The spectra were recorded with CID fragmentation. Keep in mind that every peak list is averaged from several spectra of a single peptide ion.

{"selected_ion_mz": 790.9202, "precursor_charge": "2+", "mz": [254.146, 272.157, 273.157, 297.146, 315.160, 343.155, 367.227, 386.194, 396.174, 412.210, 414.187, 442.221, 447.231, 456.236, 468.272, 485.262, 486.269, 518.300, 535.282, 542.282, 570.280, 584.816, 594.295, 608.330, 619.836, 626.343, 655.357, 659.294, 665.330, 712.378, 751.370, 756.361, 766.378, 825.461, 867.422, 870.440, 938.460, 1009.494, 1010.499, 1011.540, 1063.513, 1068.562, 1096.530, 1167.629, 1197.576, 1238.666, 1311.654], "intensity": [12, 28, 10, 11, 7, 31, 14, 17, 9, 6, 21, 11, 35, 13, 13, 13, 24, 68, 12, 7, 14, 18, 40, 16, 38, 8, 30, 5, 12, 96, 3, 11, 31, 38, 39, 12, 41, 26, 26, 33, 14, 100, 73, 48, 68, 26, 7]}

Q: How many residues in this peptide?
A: Peptide length = 15 residues.

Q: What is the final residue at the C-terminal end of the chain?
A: The residue is arginine (R).

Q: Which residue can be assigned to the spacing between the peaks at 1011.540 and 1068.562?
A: Taking the difference yields 57.022, in agreement with glycine (G), residue mass 57.021.

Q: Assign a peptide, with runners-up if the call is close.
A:
* GDGIAVGWLGHPVFR (99%)

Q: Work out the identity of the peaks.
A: 315.160 a(4); 343.155 b(4); 386.194 a(5); 414.187 b(5); 518.300 y(4); 542.282 a(7); 570.280 b(7); 619.836 y(11)²⁺; 655.357 y(5); 712.378 y(6); 756.361 b(8); 825.461 y(7); 1011.540 y(8); 1063.513 b(11); 1068.562 y(9); 1167.629 y(10); 1238.666 y(11)